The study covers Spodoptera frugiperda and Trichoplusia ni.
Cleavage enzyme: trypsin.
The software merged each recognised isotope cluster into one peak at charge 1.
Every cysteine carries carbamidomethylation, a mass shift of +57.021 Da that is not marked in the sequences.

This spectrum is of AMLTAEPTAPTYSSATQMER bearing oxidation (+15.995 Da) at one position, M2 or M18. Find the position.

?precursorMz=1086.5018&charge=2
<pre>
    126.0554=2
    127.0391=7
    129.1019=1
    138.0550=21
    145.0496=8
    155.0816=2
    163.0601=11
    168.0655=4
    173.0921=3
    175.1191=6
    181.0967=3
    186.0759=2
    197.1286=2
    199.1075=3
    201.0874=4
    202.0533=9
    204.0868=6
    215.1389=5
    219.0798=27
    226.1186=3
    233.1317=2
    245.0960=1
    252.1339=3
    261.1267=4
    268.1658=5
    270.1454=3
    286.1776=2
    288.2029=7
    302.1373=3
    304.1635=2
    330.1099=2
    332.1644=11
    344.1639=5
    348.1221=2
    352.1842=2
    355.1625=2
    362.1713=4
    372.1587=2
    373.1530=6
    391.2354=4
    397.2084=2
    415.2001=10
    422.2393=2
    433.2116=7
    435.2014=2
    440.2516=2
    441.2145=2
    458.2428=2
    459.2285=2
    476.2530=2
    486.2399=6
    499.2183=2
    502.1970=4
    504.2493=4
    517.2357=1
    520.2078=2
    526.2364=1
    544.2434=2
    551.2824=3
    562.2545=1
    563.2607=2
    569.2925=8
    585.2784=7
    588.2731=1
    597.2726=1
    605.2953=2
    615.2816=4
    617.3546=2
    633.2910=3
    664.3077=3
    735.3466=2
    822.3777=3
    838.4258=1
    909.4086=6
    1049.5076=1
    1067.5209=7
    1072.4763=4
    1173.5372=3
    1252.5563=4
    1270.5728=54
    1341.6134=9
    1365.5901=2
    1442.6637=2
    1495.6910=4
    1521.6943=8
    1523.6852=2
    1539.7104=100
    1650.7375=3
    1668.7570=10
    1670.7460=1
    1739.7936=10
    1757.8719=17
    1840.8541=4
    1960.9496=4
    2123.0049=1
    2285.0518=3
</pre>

Checked against b2 at 219.0798, y11 at 1270.5728 and y14 at 1539.7104: M2 fits, no fit for M18. AM[Oxidation]LTAEPTAPTYSSATQMER, with M2 as the site.

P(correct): 99%
Peak identities: 155.0816 b2-64; 173.0921 int TA; 175.1191 y1; 181.0967 int PT-18; 197.1286 int LT-18; 199.1075 int PT; 201.0874 int AE; 215.1389 int LT; 219.0798 b2; 233.1317 int M[Oxidation]L-28; 252.1339 int PTA-18; 261.1267 int M[Oxidation]L; 268.1658 b3-64; 270.1454 int PTA; 286.1776 int LTA; 302.1373 int TAE; 304.1635 y2; 332.1644 b3; 362.1713 int PTY; 415.2001 b4-18; 433.2116 b4; 435.2014 y3; 440.2516 b5-64; 476.2530 a5; 486.2399 b5-18; 504.2493 b5; 563.2607 y4; 569.2925 b6-64; 605.2953 a6; 615.2816 b6-18; 633.2910 b6; 664.3077 y5; 735.3466 y6; 822.3777 y7; 838.4258 b9-64; 909.4086 y8; 1072.4763 y9; 1252.5563 y11-18; 1270.5728 y11; 1341.6134 y12; 1442.6637 y13; 1521.6943 y14-18; 1539.7104 y14; 1650.7375 y15-18; 1668.7570 y15; 1739.7936 y16; 1840.8541 y17